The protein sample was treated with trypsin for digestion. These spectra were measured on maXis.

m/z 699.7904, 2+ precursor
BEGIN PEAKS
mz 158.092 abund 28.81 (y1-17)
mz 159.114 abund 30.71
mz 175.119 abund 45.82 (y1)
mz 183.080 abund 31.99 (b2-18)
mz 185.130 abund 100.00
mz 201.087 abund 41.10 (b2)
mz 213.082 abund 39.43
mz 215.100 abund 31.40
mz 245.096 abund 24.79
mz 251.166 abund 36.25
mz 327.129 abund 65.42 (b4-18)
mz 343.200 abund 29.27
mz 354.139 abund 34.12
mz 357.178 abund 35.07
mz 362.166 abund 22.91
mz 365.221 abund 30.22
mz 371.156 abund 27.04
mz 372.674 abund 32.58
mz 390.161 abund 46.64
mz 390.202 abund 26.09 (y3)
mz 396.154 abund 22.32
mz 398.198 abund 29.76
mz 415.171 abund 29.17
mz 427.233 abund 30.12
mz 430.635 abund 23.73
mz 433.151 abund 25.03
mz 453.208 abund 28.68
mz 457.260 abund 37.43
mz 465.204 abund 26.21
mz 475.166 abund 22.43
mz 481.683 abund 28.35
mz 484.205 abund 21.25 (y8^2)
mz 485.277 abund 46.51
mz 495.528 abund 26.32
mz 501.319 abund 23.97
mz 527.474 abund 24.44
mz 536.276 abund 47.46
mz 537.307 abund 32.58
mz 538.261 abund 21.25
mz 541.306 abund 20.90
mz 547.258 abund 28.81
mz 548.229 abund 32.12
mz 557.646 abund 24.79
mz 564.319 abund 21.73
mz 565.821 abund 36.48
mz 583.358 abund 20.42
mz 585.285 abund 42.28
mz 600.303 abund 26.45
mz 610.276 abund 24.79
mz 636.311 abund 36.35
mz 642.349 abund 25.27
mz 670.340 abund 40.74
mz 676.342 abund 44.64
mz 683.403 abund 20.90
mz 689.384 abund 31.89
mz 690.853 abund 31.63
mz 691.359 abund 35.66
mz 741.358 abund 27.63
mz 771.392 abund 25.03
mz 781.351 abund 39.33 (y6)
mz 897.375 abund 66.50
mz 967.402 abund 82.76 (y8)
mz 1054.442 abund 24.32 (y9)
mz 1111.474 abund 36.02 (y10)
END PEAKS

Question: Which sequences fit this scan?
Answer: {"[Acetyl]-ASSGSADEDFQSR": "secure"}

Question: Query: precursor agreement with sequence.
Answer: The calculated m/z is 699.7920, so the error is -2.3 ppm.

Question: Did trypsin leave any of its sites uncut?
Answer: The peptide contains none.

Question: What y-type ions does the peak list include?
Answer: y1, y3, y6, y8, y9 and y10.